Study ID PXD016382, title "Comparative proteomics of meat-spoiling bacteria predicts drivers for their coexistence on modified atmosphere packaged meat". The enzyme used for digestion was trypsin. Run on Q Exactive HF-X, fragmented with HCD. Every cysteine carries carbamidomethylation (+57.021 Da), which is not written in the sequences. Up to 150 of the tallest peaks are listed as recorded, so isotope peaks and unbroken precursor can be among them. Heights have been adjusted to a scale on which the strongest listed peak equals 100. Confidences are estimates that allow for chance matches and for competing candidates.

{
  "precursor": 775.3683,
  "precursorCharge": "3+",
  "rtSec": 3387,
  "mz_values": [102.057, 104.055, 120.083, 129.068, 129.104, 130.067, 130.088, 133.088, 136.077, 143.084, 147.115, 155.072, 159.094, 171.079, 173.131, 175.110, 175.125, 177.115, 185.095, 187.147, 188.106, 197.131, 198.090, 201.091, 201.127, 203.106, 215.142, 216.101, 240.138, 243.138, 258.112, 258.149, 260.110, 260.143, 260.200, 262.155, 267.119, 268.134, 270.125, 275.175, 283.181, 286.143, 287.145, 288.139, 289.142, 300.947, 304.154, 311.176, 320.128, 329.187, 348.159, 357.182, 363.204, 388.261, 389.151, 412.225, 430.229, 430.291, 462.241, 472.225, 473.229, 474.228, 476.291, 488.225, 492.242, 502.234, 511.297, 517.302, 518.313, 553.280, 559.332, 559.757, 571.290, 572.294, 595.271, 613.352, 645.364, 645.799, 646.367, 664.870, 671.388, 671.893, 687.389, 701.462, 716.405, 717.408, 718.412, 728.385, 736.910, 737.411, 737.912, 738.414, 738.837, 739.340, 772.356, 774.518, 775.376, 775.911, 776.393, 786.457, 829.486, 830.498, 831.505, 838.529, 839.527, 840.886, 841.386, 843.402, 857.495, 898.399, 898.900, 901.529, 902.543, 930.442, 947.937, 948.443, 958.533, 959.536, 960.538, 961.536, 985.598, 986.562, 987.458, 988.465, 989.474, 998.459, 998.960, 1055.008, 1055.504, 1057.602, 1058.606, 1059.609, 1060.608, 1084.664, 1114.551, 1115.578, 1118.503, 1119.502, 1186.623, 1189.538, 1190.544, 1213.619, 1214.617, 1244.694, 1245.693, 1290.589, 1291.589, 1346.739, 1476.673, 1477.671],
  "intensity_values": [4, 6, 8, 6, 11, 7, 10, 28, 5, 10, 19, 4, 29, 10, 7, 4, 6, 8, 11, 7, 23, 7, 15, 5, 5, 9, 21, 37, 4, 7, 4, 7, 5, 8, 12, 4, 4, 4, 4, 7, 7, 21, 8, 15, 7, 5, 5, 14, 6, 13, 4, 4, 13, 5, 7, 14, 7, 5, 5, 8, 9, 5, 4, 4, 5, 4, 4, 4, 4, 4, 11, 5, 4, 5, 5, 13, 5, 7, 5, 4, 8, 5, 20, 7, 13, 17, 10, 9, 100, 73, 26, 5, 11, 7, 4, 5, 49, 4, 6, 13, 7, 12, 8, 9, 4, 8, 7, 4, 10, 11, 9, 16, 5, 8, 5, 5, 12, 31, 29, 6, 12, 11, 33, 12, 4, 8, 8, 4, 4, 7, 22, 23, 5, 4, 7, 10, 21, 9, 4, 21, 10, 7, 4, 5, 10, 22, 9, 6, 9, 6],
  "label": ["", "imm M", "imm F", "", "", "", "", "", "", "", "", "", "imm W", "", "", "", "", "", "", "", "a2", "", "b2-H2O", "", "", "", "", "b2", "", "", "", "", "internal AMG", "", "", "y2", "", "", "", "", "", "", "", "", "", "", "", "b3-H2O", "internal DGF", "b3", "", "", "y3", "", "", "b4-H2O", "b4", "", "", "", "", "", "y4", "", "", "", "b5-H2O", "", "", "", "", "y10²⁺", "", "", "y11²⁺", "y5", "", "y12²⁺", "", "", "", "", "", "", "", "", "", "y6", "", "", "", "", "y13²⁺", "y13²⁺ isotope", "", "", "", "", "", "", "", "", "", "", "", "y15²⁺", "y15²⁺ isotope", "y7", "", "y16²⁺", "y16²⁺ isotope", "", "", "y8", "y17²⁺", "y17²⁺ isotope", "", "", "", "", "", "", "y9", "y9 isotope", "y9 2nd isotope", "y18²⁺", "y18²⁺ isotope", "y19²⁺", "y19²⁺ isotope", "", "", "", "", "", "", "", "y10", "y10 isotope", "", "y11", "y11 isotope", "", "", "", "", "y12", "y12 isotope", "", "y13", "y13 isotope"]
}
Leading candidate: NTLTVDGFWTAMGSDDHITSR - 99%
Elemental formula: C99H150N28O35S
Mass error: +12.5 ppm
Backbone bonds with an ion: 17 of 20
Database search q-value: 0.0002
From protein: DUF4767 domain-containing protein (CKN69_05140, A0A7Z8G5T8)
Protein positions: 83-103
Protein's organism: Carnobacterium divergens
Order not fixed by the main ion series: N1-T2, G7-F8, S20-R21
Another precursor seems to contribute: TTTWVEIAQEIQK [z=2] - y1 at 147.115 | b2 at 203.106 | y2 at 275.175 | b3 at 304.154 | y3 at 388.261 | y4 at 517.302 | y5 at 645.364 | y6 at 716.405 | y7 at 829.486 | y8 at 958.533 | y9 at 1057.602